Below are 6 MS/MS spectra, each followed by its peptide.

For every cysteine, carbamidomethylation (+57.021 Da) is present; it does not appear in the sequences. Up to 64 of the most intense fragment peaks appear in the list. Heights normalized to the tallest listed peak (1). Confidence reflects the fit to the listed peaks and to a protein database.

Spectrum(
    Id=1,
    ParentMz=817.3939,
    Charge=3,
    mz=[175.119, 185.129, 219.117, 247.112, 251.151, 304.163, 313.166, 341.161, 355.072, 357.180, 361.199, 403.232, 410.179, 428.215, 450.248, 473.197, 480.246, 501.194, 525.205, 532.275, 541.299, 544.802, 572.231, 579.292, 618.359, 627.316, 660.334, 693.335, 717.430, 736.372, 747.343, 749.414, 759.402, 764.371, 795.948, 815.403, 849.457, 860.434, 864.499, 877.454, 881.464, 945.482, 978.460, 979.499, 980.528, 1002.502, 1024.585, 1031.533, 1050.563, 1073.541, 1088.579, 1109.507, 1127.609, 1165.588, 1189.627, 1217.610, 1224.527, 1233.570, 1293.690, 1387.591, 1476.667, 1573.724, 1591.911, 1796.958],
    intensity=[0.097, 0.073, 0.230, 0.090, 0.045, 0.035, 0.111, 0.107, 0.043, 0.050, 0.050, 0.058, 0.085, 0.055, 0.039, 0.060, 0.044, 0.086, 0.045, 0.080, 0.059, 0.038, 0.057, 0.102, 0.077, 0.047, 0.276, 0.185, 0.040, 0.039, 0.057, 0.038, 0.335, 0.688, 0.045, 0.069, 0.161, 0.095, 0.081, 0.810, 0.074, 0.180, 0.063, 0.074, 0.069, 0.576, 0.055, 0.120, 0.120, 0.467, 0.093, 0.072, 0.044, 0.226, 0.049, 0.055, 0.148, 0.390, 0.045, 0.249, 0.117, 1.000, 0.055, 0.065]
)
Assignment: HIQAENALPGWCAGWVQEVER (prob. 99%)
Backbone bonds with an ion: 18 of 20
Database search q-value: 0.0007
Residues the ladder does not order: H1-I2, Q3-A4
Identified fragments:
| m/z | ion |
|---|---|
| 175.119 | y1+ |
| 185.129 | int AL |
| 251.151 | b2+ |
| 304.163 | y2+ |
| 341.161 | int PGW |
| 357.180 | int VQE |
| 361.199 | b3-H2O+ |
| 403.232 | y3+ |
| 428.215 | int ENAL |
| 450.248 | b4+ |
| 501.194 | int PGWC |
| 532.275 | y4+ |
| 572.231 | int PGWCA |
| 579.292 | b5+ |
| 660.334 | y5+ |
| 693.335 | b6+ |
| 736.372 | a7+ |
| 747.343 | b7-NH3+ |
| 759.402 | y6+ |
| 764.371 | b7+ |
| 849.457 | a8+ |
| 860.434 | b8-NH3+ |
| 877.454 | b8+ |
| 945.482 | y7+ |
| 1002.502 | y8+ |
| 1031.533 | b10+ |
| 1073.541 | y9+ |
| 1217.610 | b11+ |
| 1233.570 | y10+ |
| 1476.667 | y12+ |
| 1573.724 | y13+ |

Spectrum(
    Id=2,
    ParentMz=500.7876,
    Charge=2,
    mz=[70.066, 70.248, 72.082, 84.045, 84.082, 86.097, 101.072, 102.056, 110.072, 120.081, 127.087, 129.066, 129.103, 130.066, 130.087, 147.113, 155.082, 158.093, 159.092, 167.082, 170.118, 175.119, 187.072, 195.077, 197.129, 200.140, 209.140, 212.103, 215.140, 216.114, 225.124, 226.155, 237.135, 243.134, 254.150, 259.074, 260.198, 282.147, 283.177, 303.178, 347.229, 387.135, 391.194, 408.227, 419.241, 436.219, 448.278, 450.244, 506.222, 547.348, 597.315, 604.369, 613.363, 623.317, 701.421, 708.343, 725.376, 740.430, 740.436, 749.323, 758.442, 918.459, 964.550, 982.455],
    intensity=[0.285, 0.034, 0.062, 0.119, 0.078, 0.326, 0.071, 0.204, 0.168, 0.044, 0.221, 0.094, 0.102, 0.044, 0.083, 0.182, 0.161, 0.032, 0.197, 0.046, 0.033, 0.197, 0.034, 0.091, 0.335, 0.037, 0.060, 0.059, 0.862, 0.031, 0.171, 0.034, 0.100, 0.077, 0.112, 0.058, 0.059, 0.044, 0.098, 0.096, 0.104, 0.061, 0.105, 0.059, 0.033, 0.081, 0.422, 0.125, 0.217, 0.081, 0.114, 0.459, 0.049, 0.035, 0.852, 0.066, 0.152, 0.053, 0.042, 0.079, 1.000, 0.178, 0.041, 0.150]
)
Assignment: EIGPGVTSLK (prob. 99%)
Backbone bonds with an ion: 8 of 9
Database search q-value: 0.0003
Residues the ladder does not order: E1-I2
Identified fragments:
| m/z | ion |
|---|---|
| 70.066 | immonium P |
| 72.082 | immonium V |
| 84.045 | immonium E-H2O |
| 84.082 | immonium K-NH3 |
| 86.097 | immonium L/I |
| 102.056 | a1+ |
| 127.087 | int GP-CO |
| 129.103 | y1-H2O+ |
| 130.087 | y1-NH3+ |
| 147.113 | y1+ |
| 155.082 | int GP |
| 212.103 | int GPG |
| 215.140 | a2+ |
| 225.124 | b2-H2O+ |
| 243.134 | b2+ |
| 254.150 | int PGV |
| 260.198 | y2+ |
| 282.147 | b3-H2O+ |
| 347.229 | y3+ |
| 436.219 | b5-H2O+ |
| 448.278 | y4+ |
| 547.348 | y5+ |
| 604.369 | y6+ |
| 701.421 | y7+ |
| 740.430 | y8-H2O+ |
| 758.442 | y8+ |

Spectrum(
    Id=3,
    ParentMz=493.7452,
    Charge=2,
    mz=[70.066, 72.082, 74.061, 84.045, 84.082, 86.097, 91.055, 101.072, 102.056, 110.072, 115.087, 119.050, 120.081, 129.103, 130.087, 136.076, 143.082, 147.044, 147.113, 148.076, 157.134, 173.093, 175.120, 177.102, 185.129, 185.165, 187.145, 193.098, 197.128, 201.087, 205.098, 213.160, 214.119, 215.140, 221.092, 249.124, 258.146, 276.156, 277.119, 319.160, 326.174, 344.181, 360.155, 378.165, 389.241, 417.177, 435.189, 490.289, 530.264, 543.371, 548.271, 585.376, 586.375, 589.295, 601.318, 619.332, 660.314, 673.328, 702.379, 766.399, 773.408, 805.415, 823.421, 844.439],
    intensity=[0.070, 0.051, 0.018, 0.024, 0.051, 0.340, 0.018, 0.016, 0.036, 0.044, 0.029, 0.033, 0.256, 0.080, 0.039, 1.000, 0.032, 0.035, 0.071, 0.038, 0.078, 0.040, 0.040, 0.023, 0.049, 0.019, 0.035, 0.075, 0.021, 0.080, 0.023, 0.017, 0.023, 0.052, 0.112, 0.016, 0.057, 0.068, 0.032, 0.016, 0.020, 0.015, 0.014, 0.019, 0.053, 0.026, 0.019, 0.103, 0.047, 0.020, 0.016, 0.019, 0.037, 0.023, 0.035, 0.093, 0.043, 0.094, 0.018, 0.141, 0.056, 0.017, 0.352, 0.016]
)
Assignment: YGFETLEK (prob. 99%)
Backbone bonds with an ion: 7 of 7
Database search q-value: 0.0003
Residues the ladder does not order: none
Identified fragments:
| m/z | ion |
|---|---|
| 74.061 | immonium T |
| 84.045 | immonium E-H2O |
| 84.082 | immonium K-NH3 |
| 86.097 | immonium L/I |
| 102.056 | immonium E |
| 120.081 | immonium F |
| 129.103 | y1-H2O+ |
| 130.087 | y1-NH3+ |
| 136.076 | immonium Y |
| 147.113 | y1+ |
| 177.102 | int GF-CO |
| 187.145 | int TL-CO |
| 193.098 | a2+ |
| 197.128 | int TL-H2O |
| 205.098 | int GF |
| 215.140 | int TL |
| 221.092 | b2+ |
| 249.124 | int FE-CO |
| 258.146 | y2-H2O+ |
| 276.156 | y2+ |
| 277.119 | int FE |
| 326.174 | int ETL-H2O |
| 344.181 | int ETL |
| 360.155 | int FET-H2O |
| 378.165 | int FET |
| 389.241 | y3+ |
| 435.189 | int GFET |
| 490.289 | y4+ |
| 601.318 | y5-H2O+ |
| 619.332 | y5+ |
| 766.399 | y6+ |
| 805.415 | y7-H2O+ |
| 823.421 | y7+ |

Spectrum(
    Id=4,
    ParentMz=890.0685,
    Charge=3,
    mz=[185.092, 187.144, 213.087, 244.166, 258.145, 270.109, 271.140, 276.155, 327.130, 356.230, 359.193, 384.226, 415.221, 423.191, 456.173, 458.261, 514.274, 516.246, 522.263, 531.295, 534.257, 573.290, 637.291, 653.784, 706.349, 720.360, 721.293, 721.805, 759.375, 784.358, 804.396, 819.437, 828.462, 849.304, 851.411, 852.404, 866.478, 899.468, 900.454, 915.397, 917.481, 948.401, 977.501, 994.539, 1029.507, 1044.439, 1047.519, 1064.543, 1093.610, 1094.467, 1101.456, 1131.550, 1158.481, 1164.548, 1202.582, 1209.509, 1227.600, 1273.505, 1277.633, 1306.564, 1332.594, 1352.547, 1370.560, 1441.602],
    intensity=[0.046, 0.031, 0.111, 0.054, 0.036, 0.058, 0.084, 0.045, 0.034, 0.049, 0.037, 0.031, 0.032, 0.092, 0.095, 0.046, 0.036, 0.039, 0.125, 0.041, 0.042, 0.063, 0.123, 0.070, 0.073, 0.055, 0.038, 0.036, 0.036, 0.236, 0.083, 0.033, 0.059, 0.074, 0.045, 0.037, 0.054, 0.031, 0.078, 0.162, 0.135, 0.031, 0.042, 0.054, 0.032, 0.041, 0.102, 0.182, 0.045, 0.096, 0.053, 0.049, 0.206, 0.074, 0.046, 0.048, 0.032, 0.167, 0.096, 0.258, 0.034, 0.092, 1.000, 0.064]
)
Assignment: VGNIFSADLFYAPDGGEMFDVM(ox)EK (prob. 99%)
Backbone bonds with an ion: 18 of 23
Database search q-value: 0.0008
Residues the ladder does not order: V1-N3, S6-D8, E23-K24
Identified fragments:
| m/z | ion |
|---|---|
| 185.092 | int PD-CO |
| 213.087 | int PD |
| 258.145 | y2-H2O+ |
| 270.109 | int PDG |
| 271.140 | b3+ |
| 276.155 | y2+ |
| 327.130 | int PDGG |
| 356.230 | a4+ |
| 359.193 | y3-CH4SO+ |
| 384.226 | b4+ |
| 423.191 | y3+ |
| 456.173 | int PDGGE |
| 458.261 | y4-CH4SO+ |
| 514.274 | b5-NH3+ |
| 522.263 | y4+ |
| 531.295 | b5+ |
| 573.290 | y5-CH4SO+ |
| 637.291 | y5+ |
| 720.360 | y6-CH4SO+ |
| 721.293 | y13++ |
| 784.358 | y6+ |
| 804.396 | b8+ |
| 899.468 | b9-H2O+ |
| 900.454 | b9-NH3+ |
| 915.397 | y7+ |
| 917.481 | b9+ |
| 1044.439 | y8+ |
| 1047.519 | b10-NH3+ |
| 1064.543 | b10+ |
| 1101.456 | y9+ |
| 1158.481 | y10+ |
| 1209.509 | y11-CH4SO+ |
| 1227.600 | b11+ |
| 1273.505 | y11+ |
| 1306.564 | y12-CH4SO+ |
| 1352.547 | y12-H2O+ |
| 1370.560 | y12+ |
| 1441.602 | y13+ |

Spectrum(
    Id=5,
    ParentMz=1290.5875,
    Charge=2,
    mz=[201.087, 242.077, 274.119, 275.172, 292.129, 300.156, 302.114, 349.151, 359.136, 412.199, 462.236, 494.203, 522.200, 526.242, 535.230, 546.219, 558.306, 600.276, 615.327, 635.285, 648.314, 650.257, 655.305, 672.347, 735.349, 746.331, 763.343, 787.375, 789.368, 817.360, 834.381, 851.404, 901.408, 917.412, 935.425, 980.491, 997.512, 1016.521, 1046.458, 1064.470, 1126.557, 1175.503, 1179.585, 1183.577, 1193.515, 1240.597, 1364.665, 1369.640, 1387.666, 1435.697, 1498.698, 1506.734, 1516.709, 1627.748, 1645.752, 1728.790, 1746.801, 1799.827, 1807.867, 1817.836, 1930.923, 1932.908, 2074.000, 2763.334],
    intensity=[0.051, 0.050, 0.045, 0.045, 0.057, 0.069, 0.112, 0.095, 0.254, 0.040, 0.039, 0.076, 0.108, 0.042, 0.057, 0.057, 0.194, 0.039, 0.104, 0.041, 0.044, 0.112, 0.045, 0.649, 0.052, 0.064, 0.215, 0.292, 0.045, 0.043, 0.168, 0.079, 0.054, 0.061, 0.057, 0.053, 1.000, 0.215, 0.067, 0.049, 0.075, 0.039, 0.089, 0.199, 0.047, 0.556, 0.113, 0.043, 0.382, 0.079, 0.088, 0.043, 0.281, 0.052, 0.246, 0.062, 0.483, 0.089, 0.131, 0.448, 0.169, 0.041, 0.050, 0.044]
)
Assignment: DWGYQLATEEFGGEPIDGGPWQK (prob. 99%)
Backbone bonds with an ion: 18 of 22
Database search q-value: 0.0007
Residues the ladder does not order: D1-W2, P15-I16, P20-W21, Q22-K23
Identified fragments:
| m/z | ion |
|---|---|
| 274.119 | a2+ |
| 275.172 | y2+ |
| 292.129 | int YQ |
| 302.114 | b2+ |
| 349.151 | int GYQ |
| 359.136 | b3+ |
| 412.199 | int PWQ |
| 462.236 | int GYQL |
| 494.203 | a4+ |
| 522.200 | b4+ |
| 535.230 | int WGYQ |
| 558.306 | y4+ |
| 615.327 | y5+ |
| 650.257 | b5+ |
| 672.347 | y6+ |
| 735.349 | a6+ |
| 763.343 | b6+ |
| 787.375 | y7+ |
| 817.360 | b7-NH3+ |
| 834.381 | b7+ |
| 917.412 | b8-H2O+ |
| 935.425 | b8+ |
| 980.491 | y9-NH3+ |
| 997.512 | y9+ |
| 1046.458 | b9-H2O+ |
| 1064.470 | b9+ |
| 1126.557 | y10+ |
| 1175.503 | b10-H2O+ |
| 1183.577 | y11+ |
| 1193.515 | b10+ |
| 1240.597 | y12+ |
| 1387.666 | y13+ |
| 1498.698 | y14-H2O+ |
| 1516.709 | y14+ |
| 1627.748 | y15-H2O+ |
| 1645.752 | y15+ |
| 1728.790 | y16-H2O+ |
| 1746.801 | y16+ |
| 1799.827 | y17-H2O+ |
| 1817.836 | y17+ |
| 1930.923 | y18+ |

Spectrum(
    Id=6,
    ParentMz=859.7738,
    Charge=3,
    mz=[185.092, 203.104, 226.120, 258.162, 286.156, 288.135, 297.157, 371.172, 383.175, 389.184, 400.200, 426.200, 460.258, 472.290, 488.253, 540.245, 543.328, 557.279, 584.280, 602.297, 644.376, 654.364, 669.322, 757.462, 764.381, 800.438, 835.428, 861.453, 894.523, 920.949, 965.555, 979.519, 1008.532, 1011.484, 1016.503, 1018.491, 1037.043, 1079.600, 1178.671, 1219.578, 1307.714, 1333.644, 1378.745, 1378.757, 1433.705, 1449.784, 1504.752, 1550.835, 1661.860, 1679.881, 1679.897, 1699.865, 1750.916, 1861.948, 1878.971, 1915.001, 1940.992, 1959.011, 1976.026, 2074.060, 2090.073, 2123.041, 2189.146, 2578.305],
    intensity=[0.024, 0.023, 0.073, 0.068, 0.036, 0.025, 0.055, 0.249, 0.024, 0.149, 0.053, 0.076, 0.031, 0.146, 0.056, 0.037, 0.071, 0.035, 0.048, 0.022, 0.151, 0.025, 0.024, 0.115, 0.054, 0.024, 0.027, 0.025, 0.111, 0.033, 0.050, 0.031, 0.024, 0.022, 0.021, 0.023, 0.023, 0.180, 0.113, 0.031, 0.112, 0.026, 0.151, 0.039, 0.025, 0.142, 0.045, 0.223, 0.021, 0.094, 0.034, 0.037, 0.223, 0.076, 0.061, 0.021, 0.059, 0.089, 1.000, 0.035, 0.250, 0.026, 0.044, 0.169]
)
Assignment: TTWVNPQAETAAEVNAHLTAPLSR (prob. 99%)
Backbone bonds with an ion: 19 of 23
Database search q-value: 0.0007
Residues the ladder does not order: P21-R24
Identified fragments:
| m/z | ion |
|---|---|
| 185.092 | b2-H2O+ |
| 203.104 | b2+ |
| 226.120 | int PQ |
| 258.162 | int WV-CO |
| 286.156 | int WV |
| 288.135 | int TW |
| 297.157 | int PQA |
| 371.172 | b3-H2O+ |
| 389.184 | b3+ |
| 400.200 | int WVN |
| 426.200 | int PQAE |
| 460.258 | a4+ |
| 472.290 | y4+ |
| 488.253 | b4+ |
| 543.328 | y5+ |
| 584.280 | b5-H2O+ |
| 602.297 | b5+ |
| 644.376 | y6+ |
| 654.364 | y12++ |
| 757.462 | y7+ |
| 894.523 | y8+ |
| 965.555 | y9+ |
| 979.519 | y19-H2O++ |
| 1079.600 | y10+ |
| 1178.671 | y11+ |
| 1307.714 | y12+ |
| 1378.745 | y13+ |
| 1449.784 | y14+ |
| 1550.835 | y15+ |
| 1661.860 | y16-H2O+ |
| 1679.881 | y16+ |
| 1750.916 | y17+ |
| 1861.948 | y18-NH3+ |
| 1878.971 | y18+ |
| 1959.011 | y19-NH3+ |
| 1976.026 | y19+ |
| 2090.073 | y20+ |
| 2189.146 | y21+ |

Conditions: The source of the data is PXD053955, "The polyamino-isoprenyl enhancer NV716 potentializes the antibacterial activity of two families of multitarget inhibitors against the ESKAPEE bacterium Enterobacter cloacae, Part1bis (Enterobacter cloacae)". Organism: Enterobacter cloacae. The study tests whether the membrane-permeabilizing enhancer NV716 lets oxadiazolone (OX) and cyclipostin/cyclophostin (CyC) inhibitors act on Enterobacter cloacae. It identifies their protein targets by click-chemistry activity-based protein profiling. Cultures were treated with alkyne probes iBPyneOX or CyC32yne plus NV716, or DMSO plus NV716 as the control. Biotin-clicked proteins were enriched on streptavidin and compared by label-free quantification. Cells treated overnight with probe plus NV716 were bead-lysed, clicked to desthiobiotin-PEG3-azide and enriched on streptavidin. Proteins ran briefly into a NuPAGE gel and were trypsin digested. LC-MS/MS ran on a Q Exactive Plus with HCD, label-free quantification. Protease for the digest: trypsin. The measurements were made on Q Exactive Plus. Fragments with a clear isotope pattern were recalculated as singly charged ions.